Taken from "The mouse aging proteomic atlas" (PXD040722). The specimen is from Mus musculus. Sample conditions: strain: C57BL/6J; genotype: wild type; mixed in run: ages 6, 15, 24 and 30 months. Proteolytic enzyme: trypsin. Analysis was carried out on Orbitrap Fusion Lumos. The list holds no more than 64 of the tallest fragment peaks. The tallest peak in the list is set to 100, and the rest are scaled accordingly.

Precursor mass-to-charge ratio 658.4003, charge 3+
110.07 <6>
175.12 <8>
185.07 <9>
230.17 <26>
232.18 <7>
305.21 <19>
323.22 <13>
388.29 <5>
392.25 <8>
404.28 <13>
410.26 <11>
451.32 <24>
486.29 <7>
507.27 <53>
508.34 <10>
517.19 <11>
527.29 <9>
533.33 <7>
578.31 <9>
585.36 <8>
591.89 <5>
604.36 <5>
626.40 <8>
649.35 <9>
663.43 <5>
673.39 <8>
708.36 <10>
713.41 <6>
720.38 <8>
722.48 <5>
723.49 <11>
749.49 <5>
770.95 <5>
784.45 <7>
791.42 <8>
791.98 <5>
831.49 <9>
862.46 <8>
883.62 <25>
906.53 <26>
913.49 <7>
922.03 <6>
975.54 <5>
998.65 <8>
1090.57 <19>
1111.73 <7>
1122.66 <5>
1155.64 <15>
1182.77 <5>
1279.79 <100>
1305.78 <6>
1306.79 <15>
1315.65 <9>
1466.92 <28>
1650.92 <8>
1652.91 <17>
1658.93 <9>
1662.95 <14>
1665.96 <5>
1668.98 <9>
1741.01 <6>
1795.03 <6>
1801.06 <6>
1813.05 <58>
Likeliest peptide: (tmtpro)-SN(deam)AAAAALDK(tmtpro)K(tmtpro) (high, 99%)
PTMs: a TMTpro tag on the N-terminus, deamidation on N2, a TMTpro tag on K10 and a TMTpro tag on K11
Cleavages seen: 10 of 10
Order not fixed by the main ion series: none
Peaks accounted for: 451.32: y1; 883.62: y2; 998.65: y3; 1111.73: y4; 1182.77: y5; 591.89: y5++; 1466.92: y9; 392.25: b1; 507.27: b2; 578.31: b3; 649.35: b4; 720.38: b5; 791.42: b6; 862.46: b7; 975.54: b8; 1090.57: b9; 305.21: cleaved tag